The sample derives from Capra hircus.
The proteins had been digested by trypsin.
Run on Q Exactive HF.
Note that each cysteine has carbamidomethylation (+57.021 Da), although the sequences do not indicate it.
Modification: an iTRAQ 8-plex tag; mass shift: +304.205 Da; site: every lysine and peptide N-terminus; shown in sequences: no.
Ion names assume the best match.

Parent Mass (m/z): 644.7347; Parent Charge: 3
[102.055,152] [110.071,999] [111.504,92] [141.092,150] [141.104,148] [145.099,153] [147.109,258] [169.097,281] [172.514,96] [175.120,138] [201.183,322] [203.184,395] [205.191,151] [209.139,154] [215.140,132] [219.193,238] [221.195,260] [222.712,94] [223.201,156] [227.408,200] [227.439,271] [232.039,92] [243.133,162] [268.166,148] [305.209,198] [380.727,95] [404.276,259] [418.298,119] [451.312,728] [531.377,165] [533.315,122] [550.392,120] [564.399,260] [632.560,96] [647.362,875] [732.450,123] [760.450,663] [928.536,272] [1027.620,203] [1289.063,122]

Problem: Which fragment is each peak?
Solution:
| m/z | ion |
|---|---|
| 451.312 | y1 |
| 564.399 | y2 |
| 404.276 | b1 |
| 533.315 | b2 |
| 647.362 | b3 |
| 760.450 | b4 |
| 928.536 | b6 |
| 1027.620 | b7 |
| 732.450 | a4 |
| 268.166 | internal-PAV |
| 102.055 | imm(E) |
| 305.209 | cleaved tag |

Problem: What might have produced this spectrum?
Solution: VENIPAVVIEIK (99%)